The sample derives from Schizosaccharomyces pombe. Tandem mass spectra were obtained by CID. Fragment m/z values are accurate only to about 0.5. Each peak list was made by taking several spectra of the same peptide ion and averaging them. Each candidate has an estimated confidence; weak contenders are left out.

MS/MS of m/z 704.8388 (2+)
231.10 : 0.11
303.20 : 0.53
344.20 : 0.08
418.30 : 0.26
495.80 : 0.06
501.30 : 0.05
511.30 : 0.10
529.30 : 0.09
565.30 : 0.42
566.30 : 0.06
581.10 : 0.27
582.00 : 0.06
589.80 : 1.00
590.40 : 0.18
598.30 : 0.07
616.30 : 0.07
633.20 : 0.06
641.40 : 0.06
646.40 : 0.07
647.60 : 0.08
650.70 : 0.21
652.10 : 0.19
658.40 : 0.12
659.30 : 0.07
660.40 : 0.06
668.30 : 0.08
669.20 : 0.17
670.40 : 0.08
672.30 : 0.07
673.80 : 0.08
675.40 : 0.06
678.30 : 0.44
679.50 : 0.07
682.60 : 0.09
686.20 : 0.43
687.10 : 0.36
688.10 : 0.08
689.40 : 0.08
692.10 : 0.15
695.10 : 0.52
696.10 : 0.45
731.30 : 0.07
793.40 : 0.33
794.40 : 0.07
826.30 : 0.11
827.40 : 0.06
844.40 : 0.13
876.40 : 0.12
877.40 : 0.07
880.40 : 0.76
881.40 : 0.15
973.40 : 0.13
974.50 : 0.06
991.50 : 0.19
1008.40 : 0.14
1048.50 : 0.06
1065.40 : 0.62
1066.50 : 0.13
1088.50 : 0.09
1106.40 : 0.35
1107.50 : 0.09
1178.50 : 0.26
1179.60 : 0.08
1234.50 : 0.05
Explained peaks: y2 +QR = 303.20; y3 +D = 418.30; y4 +F = 565.30; y5 +L = 678.30; y6 +D = 793.40; y7 +S = 880.40; y8 +Q = 1008.40; y9 +G = 1065.40; y10 +L = 1178.50; y10²⁺ = 589.80; b2 +TE = 231.10; b3 +L = 344.20; b5 +GQ = 529.30; b6 +S = 616.30; b7 +D = 731.30; b8 +L = 844.40; b9 +F = 991.50; b10 +D = 1106.40; b11 +Q = 1234.50; y8-H2O²⁺ = 495.80; y9-NH3 = 1048.50; b5-H2O = 511.30; b6-H2O = 598.30; b8-H2O = 826.30; b9-H2O = 973.40; b10-H2O = 1088.50; a5 = 501.30; y4+i = 566.30; y6+i = 794.40; y7+i = 881.40; y9+i = 1066.50; b10+i = 1107.50; y10+i = 1179.60
Likeliest peptide: TELGQSDLFDQR
Confidence: firm, 99%
Could also be: none
Modified residues: none
Intensity explained: 61%
Cleavages seen: 10 of 11
Organism: Schizosaccharomyces pombe